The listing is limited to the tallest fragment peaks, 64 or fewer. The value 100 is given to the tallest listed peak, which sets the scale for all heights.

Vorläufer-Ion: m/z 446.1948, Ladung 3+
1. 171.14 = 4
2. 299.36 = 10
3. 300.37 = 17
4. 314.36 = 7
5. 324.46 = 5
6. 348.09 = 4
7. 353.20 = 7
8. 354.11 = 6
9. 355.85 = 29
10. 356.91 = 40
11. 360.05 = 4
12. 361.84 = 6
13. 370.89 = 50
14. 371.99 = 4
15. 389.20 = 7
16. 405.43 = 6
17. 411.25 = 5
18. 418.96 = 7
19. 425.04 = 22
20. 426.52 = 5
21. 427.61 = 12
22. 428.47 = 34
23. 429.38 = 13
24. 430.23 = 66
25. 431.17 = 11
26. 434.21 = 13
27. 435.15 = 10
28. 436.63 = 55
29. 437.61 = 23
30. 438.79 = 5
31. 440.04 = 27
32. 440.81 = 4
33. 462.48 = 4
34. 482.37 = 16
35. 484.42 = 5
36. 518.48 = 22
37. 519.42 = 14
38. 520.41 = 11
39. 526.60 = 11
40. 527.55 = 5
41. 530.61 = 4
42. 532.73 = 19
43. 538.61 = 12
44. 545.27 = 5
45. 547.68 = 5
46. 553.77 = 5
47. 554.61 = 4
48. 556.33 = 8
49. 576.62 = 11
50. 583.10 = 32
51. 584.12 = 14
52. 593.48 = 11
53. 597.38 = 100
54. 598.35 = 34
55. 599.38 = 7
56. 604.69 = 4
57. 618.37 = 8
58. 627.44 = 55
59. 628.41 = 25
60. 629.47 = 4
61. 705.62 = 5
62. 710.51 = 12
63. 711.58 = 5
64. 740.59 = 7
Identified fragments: y(4) = 482.37 | y(5) = 597.38 | y(5)++ = 299.36 | y(6) = 710.51 | y(6)++ = 355.85 | y(7)++ = 405.43 | b(6) = 627.44 | b(7) = 740.59 | b(7)++ = 370.89 | b(8)++ = 428.47 | y(5) isotope = 598.35 | b(6) isotope = 628.41 | y(6) isotope = 711.58
Call: M[+15.9949]GHGEVIDGM[+15.9949]MK
Certainty: 55%
Lower-ranked matches: M[+15.9949]GHGEVIDGMM[+15.9949]K (40%)
Neutral mass: 1335.563 Da

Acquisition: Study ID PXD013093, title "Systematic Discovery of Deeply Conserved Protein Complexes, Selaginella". The material is from Selaginella moellendorffii. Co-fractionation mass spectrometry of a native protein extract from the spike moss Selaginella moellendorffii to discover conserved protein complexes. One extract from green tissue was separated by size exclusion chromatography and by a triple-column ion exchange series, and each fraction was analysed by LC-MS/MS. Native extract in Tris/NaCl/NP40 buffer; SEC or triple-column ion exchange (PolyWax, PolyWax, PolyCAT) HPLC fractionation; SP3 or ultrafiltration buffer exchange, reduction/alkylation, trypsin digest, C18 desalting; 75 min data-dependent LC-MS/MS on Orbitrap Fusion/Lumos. Sample conditions: run type: fraction series; material: green tissue; extract: native protein extract, size exclusion chromatography; fraction: SEC fraction 20. The peptides come from proteins digested with trypsin. The peptides were measured on Orbitrap Fusion Lumos. Fragment m/z values are accurate only to about 0.5.